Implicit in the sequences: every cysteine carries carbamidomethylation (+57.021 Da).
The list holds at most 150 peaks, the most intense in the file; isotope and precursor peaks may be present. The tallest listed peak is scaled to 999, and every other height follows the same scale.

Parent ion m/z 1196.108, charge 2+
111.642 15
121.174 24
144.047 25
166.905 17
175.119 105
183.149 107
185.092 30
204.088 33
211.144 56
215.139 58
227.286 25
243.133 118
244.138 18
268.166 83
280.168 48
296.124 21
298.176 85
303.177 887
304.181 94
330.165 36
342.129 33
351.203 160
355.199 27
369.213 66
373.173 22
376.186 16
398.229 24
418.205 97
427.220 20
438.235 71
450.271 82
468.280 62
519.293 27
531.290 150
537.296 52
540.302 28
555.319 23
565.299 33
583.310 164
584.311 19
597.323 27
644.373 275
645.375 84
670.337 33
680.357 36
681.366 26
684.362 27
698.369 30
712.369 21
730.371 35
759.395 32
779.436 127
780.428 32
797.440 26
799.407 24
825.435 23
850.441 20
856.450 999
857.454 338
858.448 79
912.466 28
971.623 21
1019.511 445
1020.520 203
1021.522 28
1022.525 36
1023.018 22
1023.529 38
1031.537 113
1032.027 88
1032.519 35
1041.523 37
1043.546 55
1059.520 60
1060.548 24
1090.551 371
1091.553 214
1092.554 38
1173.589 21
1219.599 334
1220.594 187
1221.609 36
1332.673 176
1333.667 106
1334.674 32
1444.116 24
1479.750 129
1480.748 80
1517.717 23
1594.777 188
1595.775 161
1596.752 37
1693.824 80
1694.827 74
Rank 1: LESPLGTVDFLEAYPDILDQR (99%)
Modified residues: none
Chemical formula: C108H167N25O36
Matched intensity: 85%
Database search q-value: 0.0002
Species: Felis catus
Measured neutral mass: 2390.201 Da
Peak annotations: 175.119 [y1] | 183.149 [int. PL-CO] | 185.092 [int. SP] | 211.144 [int. PL] | 215.139 [a2] | 243.133 [b2] | 244.138 [b2+i] | 268.166 [int. PLG] | 298.176 [int. SPL] | 303.177 [y2] | 304.181 [y2+i] | 330.165 [b3] | 355.199 [int. SPLG] | 369.213 [int. PLGT] | 373.173 [int. GTVD] | 376.186 [int. DFL] | 418.205 [y3] | 427.220 [b4] | 468.280 [int. PLGTV] | 531.290 [y4] | 540.302 [b5] | 583.310 [int. PLGTVD] | 584.311 [int. PLGTVD+i] | 597.323 [b6] | 644.373 [y5] | 645.375 [y5+i] | 680.357 [b7-H2O] | 681.366 [b7-H2O+i] | 698.369 [b7] | 759.395 [y6] | 779.436 [b8-H2O] | 797.440 [b8] | 856.450 [y7] | 857.454 [y7+i] | 912.466 [b9] | 1019.511 [y8] | 1020.520 [y8+i] | 1021.522 [y8+2i] | 1022.525 [y18-H2O²⁺] | 1023.018 [y18-H2O²⁺+i] | 1023.529 [y18-H2O²⁺+2i] | 1031.537 [y18²⁺] | 1041.523 [b10-H2O] | 1059.520 [b10] | 1090.551 [y9] | 1091.553 [y9+i] | 1092.554 [y9+2i] | 1219.599 [y10] | 1220.594 [y10+i] | 1332.673 [y11] | 1333.667 [y11+i] | 1334.674 [y11+2i] | 1479.750 [y12] | 1480.748 [y12+i] | 1594.777 [y13] | 1595.775 [y13+i] | 1693.824 [y14] | 1694.827 [y14+i]

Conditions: Taxon: Felis catus. AA amyloid fibrils were extracted post-mortem from the kidney of a domestic short hair cat that died of renal failure in a shelter with high AA amyloidosis prevalence. The fibril extract was analysed by cryo-EM for structure and by LC-MS/MS to identify the fibril protein (serum amyloid A). There is a single proteomics run and no comparison groups. Sample details: strain: domestic short hair; material: kidney; health: AA amyloidosis with renal failure; setting: animal shelter. Digestion was done with trypsin. Fragment spectra were generated by HCD and measured on Q Exactive.